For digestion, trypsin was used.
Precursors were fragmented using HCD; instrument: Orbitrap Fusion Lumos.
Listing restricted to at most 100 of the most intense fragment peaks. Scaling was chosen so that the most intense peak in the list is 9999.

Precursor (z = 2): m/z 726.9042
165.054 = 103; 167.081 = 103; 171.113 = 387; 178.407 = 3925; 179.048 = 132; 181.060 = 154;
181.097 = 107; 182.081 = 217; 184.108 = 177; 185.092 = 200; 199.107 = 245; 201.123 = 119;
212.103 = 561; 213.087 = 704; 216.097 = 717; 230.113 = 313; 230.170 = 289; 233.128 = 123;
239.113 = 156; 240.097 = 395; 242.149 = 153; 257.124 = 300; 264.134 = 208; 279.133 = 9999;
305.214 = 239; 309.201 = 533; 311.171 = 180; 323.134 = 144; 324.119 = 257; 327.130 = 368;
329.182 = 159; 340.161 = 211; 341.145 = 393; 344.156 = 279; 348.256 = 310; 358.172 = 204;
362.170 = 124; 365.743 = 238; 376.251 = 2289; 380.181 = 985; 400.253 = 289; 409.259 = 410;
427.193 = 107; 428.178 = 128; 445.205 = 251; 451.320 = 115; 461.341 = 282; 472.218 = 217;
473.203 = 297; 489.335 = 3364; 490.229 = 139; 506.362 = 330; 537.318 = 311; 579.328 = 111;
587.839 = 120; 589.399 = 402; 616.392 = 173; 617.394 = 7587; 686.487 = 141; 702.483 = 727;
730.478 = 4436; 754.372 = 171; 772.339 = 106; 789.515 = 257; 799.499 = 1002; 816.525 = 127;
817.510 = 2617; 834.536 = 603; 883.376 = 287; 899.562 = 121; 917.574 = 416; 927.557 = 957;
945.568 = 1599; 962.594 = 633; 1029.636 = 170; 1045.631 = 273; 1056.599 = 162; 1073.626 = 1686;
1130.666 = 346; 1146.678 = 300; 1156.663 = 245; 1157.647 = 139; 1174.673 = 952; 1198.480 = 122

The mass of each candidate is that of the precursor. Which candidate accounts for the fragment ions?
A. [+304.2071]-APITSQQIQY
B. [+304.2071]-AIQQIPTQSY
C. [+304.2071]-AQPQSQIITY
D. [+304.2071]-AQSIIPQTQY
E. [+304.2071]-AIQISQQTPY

E
Series b and y, matched ions: 2 for A, 4 for B, 2 for C, 3 for D and 11 for E.

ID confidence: 99%
Marked peaks:
mz,ion
279.133,y2
617.394,b3
730.478,b4
489.335,b2
817.510,b5
376.251,b1
1073.626,b7
945.568,b6
799.499,b5-H2O
380.181,y3
927.557,b6-H2O
1174.673,b8
702.483,a4
216.097,int. SQ
212.103,int. QT-H2O
917.574,a6
589.399,a3
171.113,int. TP-CO
230.113,int. QT
348.256,a1
257.124,int. QQ
1146.678,a8
461.341,a2
344.156,int. SQQ
1045.631,a7
789.515,a5
445.205,int. SQQT
199.107,int. TP
1156.663,b8-H2O
305.214,cleaved tag
182.081,y1
340.161,int. QQT-H2O
358.172,int. QQT
311.171,int. QIS-H2O
1056.599,b7-NH3
329.182,int. QIS
242.149,int. IQ
1157.647,b8-NH3
490.229,y4-H2O
362.170,y3-H2O
201.123,int. IS
181.097,int. TP-H2O